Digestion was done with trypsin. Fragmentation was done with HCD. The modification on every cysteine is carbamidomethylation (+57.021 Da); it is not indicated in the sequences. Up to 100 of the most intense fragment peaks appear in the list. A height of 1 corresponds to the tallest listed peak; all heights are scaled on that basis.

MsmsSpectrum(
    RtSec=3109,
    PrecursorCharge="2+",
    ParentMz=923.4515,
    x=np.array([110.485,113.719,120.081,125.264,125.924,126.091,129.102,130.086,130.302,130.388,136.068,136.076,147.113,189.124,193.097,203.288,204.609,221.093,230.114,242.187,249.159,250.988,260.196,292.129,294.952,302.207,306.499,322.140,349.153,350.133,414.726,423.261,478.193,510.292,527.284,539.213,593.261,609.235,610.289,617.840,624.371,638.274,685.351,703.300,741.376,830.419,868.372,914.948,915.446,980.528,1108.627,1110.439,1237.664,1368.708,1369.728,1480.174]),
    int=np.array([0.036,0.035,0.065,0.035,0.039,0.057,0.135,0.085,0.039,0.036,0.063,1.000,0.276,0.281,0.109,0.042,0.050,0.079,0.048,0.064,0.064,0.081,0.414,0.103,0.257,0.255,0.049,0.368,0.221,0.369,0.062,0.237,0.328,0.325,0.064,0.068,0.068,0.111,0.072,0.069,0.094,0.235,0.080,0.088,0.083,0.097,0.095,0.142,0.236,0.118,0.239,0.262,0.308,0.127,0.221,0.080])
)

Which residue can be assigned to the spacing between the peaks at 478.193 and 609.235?
A gap of 131.042 fits methionine (M), residue mass 131.040.

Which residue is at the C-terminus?
Lysine, K.

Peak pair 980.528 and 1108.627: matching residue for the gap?
The match is lysine (K): gap 128.099, residue mass 128.095.

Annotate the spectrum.
147.113 → y1
260.196 → y2
423.261 → y3
510.292 → y4
980.528 → y8
1108.627 → y9
1237.664 → y10
1368.708 → y11
830.419 → y13++
350.133 → b3
478.193 → b4
609.235 → b5
1110.439 → b9
129.102 → y1-H2O
130.086 → y1-NH3
242.187 → y2-H2O
322.140 → a3
914.948 → precursor-NH3++
193.097 → GY-CO internal
221.093 → GY internal
292.129 → YQ internal
349.153 → GYQ internal
136.076 → immonium Y
915.446 → precursor-NH3++ M+1

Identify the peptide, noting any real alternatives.
(+42.01)-SGYQMEKDELLSYIK 99%

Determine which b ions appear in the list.
b3, b4, b5 and b9.

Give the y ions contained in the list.
y1, y2, y3, y4, y8, y9, y10, y11 and y13.

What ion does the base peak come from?
m/z 136.076 is identified as immonium Y, representing the immonium ion of tyrosine.

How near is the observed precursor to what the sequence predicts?
theoretical_mz=923.4506; error=+1.0 ppm.